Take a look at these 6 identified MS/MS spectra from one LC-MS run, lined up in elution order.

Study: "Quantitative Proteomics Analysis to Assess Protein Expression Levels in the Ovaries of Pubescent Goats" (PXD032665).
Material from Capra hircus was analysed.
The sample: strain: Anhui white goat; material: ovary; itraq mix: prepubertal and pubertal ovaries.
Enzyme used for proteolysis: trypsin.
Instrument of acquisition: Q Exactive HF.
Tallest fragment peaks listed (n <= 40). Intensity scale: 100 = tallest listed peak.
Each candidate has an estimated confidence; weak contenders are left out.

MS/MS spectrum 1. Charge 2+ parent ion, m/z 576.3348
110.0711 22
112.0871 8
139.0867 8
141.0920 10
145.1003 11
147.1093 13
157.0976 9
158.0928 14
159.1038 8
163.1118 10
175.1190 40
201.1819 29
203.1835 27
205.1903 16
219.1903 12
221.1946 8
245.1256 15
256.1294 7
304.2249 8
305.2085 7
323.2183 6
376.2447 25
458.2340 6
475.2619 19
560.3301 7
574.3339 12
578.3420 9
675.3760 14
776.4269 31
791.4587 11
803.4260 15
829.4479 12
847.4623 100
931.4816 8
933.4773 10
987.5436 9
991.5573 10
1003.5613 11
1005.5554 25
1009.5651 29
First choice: (+304.21)-ATTVGGVSR
Conf.: very strong
Could also be: nothing close
Modifications: an iTRAQ 8-plex tag on the N-terminus
Cleavages seen: 6 of 8
Measured neutral mass: 1150.655 Da
Ion assignments:
immonium R-NH3: 112.09
y1-NH3: 158.09
y1: 175.12
y2-NH3: 245.13
b1: 376.24
y5-NH3: 458.23
y5: 475.26
b3-H2O: 560.33
y6: 574.33
b3: 578.34
y7: 675.38
y8: 776.43
b6: 791.46

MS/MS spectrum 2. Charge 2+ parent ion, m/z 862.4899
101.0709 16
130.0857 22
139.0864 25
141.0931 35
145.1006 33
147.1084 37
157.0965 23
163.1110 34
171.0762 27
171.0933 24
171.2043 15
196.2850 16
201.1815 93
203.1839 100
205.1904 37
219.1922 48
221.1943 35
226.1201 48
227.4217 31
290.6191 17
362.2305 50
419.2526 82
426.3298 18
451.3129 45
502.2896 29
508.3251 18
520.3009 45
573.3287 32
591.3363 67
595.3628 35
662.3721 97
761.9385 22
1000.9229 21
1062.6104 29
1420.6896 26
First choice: (+304.21)-NTAAPQLESGK(+304.21)
Conf.: very strong
Could also be: nothing close
Modifications: an iTRAQ 8-plex tag on the N-terminus and an iTRAQ 8-plex tag on K11
Cleavages seen: 6 of 10
Organism: Capra hircus
Measured neutral mass: 1722.965 Da
Ion assignments:
immonium Q: 101.07
b1: 419.25
y1: 451.31
b2-H2O: 502.29
b2: 520.30
b3-H2O: 573.33
b3: 591.34
y3: 595.36
b4: 662.37
y7: 1062.61

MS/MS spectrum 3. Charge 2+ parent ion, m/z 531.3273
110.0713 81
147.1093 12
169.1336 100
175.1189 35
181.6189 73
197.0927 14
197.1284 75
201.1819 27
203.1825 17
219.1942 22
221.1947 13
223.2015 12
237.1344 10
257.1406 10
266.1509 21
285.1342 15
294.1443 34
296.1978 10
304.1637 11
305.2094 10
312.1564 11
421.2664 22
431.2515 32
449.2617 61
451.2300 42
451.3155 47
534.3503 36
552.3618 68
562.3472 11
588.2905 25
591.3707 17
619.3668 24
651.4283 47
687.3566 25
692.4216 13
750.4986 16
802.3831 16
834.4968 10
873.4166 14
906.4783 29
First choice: (+42.01)-ATPVVTK(+304.21)
Conf.: very strong
Could also be: nothing close
Modifications: acetylation on the N-terminus and an iTRAQ 8-plex tag on K7
Cleavages seen: 4 of 6
Organism: Capra hircus
Measured neutral mass: 1060.640 Da
Ion assignments:
b2-H2O: 197.09
b3-H2O: 294.14
internal PVV: 296.20
intact tag: 305.21
b3: 312.16
y1: 451.32
y2-H2O: 534.35
y2: 552.36
y3: 651.43
y4: 750.50

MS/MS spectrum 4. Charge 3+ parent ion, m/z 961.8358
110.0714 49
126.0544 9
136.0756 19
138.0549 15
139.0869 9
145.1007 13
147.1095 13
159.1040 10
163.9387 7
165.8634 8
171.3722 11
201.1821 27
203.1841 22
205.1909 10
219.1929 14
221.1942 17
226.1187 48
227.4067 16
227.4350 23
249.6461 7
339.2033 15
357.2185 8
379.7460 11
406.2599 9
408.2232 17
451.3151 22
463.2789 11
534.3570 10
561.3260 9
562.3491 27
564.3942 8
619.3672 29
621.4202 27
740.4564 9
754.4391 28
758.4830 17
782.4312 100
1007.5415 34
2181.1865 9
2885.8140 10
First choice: (+304.21)-TGVGYPQLSAVMEC(+57.02)ADAAHGLK(+304.21)
Conf.: strong
Could also be: nothing close
Modifications: an iTRAQ 8-plex tag on the N-terminus, carbamidomethylation on C14 and an iTRAQ 8-plex tag on K22
Cleavages seen: 10 of 21
Organism: Capra hircus
Measured neutral mass: 2882.486 Da
Ion assignments:
immonium H: 110.07
immonium Y: 136.08
internal PQ: 226.12
internal PQL: 339.20
y4(2+): 379.75
b1: 406.26
y1: 451.32
b2: 463.28
a3: 534.36
b3: 562.35
y2: 564.39
b4: 619.37
y3: 621.42
a5: 754.44
y4: 758.48
b5: 782.43
b7: 1007.54

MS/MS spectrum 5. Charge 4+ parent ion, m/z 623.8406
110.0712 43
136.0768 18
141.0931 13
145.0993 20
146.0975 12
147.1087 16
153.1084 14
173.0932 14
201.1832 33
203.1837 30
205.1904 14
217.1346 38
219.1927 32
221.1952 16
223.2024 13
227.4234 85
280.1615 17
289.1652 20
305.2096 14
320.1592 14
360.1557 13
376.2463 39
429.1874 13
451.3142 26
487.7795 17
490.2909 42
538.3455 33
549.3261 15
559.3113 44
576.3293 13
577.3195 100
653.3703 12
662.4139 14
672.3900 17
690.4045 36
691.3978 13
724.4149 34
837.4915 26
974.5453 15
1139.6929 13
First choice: (+304.21)-ANSLFATAFYQHLADSK(+304.21)
Conf.: very strong
Could also be: nothing close
Modifications: an iTRAQ 8-plex tag on the N-terminus and an iTRAQ 8-plex tag on K17
Cleavages seen: 10 of 16
Organism: Capra hircus
Measured neutral mass: 2491.333 Da
Ion assignments:
immonium H: 110.07
immonium Y: 136.08
intact tag: 305.21
internal FAT: 320.16
b1: 376.25
internal YQH: 429.19
y1: 451.31
y6(2+): 487.78
b2: 490.29
y2: 538.35
a3: 549.33
b3-H2O: 559.31
b3: 577.32
y3: 653.37
b4-H2O: 672.39
b4: 690.40
y4: 724.41
y5: 837.49
y6: 974.55

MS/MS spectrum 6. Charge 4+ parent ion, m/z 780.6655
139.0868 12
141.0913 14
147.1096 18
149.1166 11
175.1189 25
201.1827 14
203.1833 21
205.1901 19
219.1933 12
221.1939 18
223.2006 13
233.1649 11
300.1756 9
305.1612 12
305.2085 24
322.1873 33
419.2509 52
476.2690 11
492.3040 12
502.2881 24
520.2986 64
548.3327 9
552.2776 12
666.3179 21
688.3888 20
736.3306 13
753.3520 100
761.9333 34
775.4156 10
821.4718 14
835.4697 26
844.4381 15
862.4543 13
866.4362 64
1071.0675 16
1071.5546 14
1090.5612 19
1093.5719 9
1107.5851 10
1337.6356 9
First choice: (+304.21)-NTPASSLDK(+304.21)FIEDNLLSNTEFR
Conf.: very strong
Could also be: nothing close
Modifications: an iTRAQ 8-plex tag on the N-terminus and an iTRAQ 8-plex tag on K9
Cleavages seen: 17 of 21
Measured neutral mass: 3118.633 Da
Ion assignments:
y1: 175.12
y2-NH3: 305.16
y2: 322.19
b1: 419.25
a2: 492.30
b2-H2O: 502.29
b2: 520.30
internal DK(+304.21): 548.33
y4: 552.28
y5: 666.32
b4: 688.39
y6-NH3: 736.33
y6: 753.35
b9(2+): 761.93
b5: 775.42
b10(2+): 835.47
b6-H2O: 844.44
b6: 862.45
y7: 866.44
b14(2+): 1071.07
b8: 1090.56
y9: 1093.57
y11: 1337.64